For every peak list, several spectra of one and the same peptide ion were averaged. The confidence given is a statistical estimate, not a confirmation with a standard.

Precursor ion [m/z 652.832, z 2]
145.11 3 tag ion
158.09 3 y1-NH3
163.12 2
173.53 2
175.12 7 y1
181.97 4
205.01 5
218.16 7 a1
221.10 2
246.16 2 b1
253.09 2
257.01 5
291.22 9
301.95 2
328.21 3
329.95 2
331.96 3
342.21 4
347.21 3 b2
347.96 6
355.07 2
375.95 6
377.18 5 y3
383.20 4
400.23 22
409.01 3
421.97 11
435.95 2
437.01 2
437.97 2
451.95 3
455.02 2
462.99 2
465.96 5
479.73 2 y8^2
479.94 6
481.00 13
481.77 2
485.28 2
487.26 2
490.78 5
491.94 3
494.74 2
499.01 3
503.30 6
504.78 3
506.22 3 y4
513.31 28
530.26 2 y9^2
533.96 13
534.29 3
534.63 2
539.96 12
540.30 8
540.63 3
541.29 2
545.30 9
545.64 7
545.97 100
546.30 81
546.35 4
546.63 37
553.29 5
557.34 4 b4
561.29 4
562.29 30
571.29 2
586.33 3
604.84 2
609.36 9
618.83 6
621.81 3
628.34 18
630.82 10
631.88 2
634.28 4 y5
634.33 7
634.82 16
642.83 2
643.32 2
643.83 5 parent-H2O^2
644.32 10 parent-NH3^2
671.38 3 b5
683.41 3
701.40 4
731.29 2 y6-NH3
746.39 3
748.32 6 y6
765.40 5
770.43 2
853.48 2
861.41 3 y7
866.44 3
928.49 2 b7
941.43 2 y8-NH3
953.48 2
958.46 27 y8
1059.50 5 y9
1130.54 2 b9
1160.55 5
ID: (itraq4)-TTPLNQESDR
Match confidence: probable, 90%
PTMs: an iTRAQ 4-plex tag on the N-terminus | Chemical formula: C50[13C]3H89N16[15N]O21

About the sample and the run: Sample organism: Plasmodium falciparum. MS/MS fragmentation: HCD.